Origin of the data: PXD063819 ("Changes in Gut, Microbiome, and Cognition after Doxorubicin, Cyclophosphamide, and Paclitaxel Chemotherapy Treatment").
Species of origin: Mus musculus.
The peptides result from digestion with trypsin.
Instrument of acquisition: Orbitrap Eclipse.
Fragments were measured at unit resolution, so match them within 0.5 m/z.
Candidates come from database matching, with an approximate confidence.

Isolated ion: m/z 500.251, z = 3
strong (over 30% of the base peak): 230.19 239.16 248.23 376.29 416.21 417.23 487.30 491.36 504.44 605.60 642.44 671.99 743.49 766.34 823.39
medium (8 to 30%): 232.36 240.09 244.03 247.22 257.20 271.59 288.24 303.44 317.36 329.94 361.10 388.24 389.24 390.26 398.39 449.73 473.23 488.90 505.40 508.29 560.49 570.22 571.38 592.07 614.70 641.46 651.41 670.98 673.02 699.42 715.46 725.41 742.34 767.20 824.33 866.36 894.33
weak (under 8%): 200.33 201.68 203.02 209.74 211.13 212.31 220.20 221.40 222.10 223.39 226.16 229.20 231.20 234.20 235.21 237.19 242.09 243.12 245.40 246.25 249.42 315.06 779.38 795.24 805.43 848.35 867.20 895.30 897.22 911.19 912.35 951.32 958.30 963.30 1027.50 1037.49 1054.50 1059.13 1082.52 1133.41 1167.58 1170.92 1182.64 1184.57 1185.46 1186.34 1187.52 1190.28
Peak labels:
* 376.29 = y1 +K[TMT6plex]
* 504.44 = y2 +Q
* 605.60 = y3 +T
* 303.44 = y3++
* 390.26 = b1 +[TMT6plex]-C[Carbamidomethyl]
* 491.36 = b2 +T
* 651.41 = b3 +C[Carbamidomethyl]
* 766.34 = b4 +D
* 823.39 = b5 +G
* 894.33 = b6 +A
* 329.94 = y4-H2O++
* 715.46 = y5-H2O
* 473.23 = b2-H2O
* 805.43 = b5-H2O
* 505.40 = y2 iso1
* 767.20 = b4 iso1
* 824.33 = b5 iso1
* 895.30 = b6 iso1
Putative peptide: [TMT6plex]-C[Carbamidomethyl]TC[Carbamidomethyl]DGATQK[TMT6plex]
ID confidence: 0.99
Also possible: -
Modified residues: a TMT 6/10/11-plex tag on the N-terminus, carbamidomethylation on C1, carbamidomethylation on C3 and a TMT 6/10/11-plex tag on K9
Elemental formula: C54[13C]8H105N15[15N]2O21S2
Calculated monoisotopic mass: 1497.7321 Da
Share of listed intensity explained: 35%
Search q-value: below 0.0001
Stretches of unproven order: none